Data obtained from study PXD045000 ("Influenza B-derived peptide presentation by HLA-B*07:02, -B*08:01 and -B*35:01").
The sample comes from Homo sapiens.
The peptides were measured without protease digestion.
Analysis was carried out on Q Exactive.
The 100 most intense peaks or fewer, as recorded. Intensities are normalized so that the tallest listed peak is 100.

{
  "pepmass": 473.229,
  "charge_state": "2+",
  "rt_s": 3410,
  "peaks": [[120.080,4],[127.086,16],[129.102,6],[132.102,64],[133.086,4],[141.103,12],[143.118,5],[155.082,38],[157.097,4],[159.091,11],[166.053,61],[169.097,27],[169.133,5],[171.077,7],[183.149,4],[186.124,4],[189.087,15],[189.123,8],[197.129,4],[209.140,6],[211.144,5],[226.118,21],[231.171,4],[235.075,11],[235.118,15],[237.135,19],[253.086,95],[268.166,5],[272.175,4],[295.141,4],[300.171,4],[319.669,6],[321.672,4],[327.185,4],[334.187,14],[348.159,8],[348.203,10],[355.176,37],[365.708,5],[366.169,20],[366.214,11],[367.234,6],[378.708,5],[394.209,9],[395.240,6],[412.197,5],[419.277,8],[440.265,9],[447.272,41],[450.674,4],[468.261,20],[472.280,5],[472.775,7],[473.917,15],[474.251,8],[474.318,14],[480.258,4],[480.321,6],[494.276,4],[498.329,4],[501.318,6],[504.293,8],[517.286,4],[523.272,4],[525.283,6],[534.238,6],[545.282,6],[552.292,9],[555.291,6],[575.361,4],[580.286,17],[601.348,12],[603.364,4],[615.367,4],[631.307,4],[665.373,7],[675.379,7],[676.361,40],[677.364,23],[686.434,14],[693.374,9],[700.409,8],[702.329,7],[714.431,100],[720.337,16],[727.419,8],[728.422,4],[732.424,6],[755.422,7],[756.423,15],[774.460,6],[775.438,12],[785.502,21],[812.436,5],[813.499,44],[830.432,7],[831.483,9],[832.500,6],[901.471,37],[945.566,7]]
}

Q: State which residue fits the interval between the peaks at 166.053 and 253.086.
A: Gap 87.033: serine (S), residue mass 87.032.

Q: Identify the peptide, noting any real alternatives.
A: GPAPAWLSM(+15.99) (prob. 0.99)

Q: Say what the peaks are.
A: 253.086 y2, 166.053 y1, 155.082 b2, 355.176 internal PAW, 226.118 b3, 468.261 internal PAWL, 366.169 y3, 580.286 b6, 127.086 a2, 720.337 y6, 189.087 y2-64, 235.075 y2-18, 159.091 imm W, 366.214 a5, 693.374 b7, 394.209 b5, 552.292 a6, 348.159 y3-18, 665.373 a7, 702.329 y6-18, 534.238 y4-18, 555.291 internal PAWLS

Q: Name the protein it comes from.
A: FIGNL1-interacting regulator of recombination and mitosis (FIRRM, Q9NSG2), residues 825 to 833.